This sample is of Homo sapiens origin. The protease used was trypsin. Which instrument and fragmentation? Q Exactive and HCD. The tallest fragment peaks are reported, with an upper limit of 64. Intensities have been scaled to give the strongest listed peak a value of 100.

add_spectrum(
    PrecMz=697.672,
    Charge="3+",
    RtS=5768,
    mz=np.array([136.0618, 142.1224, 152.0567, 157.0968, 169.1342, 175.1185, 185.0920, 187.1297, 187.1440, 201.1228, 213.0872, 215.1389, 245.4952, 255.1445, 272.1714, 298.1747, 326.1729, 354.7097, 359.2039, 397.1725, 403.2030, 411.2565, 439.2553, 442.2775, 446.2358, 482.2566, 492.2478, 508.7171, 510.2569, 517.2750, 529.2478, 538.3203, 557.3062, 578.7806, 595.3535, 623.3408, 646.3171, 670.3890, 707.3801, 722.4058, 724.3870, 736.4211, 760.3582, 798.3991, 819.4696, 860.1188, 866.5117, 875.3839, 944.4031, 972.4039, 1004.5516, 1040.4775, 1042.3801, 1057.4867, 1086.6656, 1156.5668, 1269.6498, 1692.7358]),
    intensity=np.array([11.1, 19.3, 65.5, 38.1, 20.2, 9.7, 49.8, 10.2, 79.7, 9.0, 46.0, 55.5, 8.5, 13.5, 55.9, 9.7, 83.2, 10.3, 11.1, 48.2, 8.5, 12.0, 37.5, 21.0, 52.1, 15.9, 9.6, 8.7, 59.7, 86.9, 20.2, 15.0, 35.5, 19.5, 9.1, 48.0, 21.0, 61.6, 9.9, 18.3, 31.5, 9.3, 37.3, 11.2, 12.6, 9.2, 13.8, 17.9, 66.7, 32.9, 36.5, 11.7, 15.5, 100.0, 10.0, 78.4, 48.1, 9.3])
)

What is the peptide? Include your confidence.
LTPSPDIIVLS[Phospho]DNEASSPR (confident)

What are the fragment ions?
internal PS-CO: 157.0968
y1: 175.1185
internal PS: 185.0920
a2: 187.1440
internal PD: 213.0872
b2: 215.1389
y2-NH3: 255.1445
y2: 272.1714
internal PDI: 326.1729
y3: 359.2039
internal PSPD: 397.1725
internal PDII: 439.2553
y4: 446.2358
internal PSPDI: 510.2569
y5: 517.2750
y10-H3PO4^2+: 529.2478
internal PDIIV: 538.3203
y11-H3PO4^2+: 578.7806
internal PSPDII: 623.3408
y6: 646.3171
b7: 724.3870
y7: 760.3582
y8: 875.3839
y9-H3PO4: 944.4031
y9: 1042.3801
y10-H3PO4: 1057.4867
y11-H3PO4: 1156.5668
y12-H3PO4: 1269.6498

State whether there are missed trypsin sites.
No missed sites.

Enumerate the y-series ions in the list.
y1, y2, y3, y4, y5, y6, y7, y8 and y9.